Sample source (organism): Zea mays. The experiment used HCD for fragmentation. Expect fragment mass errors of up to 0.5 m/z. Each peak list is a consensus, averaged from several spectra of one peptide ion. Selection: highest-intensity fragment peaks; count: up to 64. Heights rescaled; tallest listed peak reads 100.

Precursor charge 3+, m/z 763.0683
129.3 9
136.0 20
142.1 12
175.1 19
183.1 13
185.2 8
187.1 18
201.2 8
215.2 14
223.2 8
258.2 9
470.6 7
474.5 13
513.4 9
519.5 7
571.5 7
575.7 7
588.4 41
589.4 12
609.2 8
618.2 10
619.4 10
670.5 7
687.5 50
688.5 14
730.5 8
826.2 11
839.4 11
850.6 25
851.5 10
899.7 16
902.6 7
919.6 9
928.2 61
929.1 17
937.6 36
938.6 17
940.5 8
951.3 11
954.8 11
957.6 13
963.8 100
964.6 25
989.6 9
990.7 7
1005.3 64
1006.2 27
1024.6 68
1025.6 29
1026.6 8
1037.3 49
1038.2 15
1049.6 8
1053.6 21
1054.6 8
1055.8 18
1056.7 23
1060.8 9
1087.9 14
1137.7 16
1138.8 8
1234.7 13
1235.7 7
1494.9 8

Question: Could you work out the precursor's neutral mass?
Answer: 2286.183 Da; that is (m/z − 1.00728) times 3.

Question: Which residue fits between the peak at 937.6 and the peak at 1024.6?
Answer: Measured gap 87.0 versus residue mass 87.0: a match to serine (S).

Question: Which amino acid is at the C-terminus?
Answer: Arginine, R.

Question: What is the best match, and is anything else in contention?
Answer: LTM(+15.99)AGFRPYPLSSYVNSVIR (prob. 99%)

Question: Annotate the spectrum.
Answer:
| m/z | ion |
|---|---|
| 175.1 | y_1+ |
| 187.1 | a_2+ |
| 215.2 | b_2+ |
| 474.5 | y_4+ |
| 571.5 | y_5-NH3+ |
| 575.7 | b_10++ |
| 588.4 | y_5+ |
| 589.4 | y_5+ isotope |
| 618.2 | y_11++ |
| 670.5 | y_6-NH3+ |
| 687.5 | y_6+ |
| 688.5 | y_6+ isotope |
| 826.2 | y_14++ |
| 850.6 | y_7+ or b_15++ |
| 899.7 | y_15++ |
| 928.2 | y_16++ |
| 937.6 | y_8+ |
| 938.6 | y_8+ isotope |
| 951.3 | b_17++ |
| 954.8 | y_17-H2O++ |
| 963.8 | y_17++ |
| 1024.6 | y_9+ |
| 1025.6 | y_9+ isotope |
| 1037.3 | y_18++ |
| 1053.6 | b_9+ |
| 1054.6 | b_9+ isotope |
| 1087.9 | y_19++ |
| 1137.7 | y_10+ |
| 1138.8 | y_10+ isotope |
| 1234.7 | y_11+ |
| 1235.7 | y_11+ isotope |
| 1494.9 | y_13+ |

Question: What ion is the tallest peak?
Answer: Ion: y_17++. m/z: 963.8. Corresponds to the last 17 residues (AGFRPYPLSSYVNSVIR), charge 2+.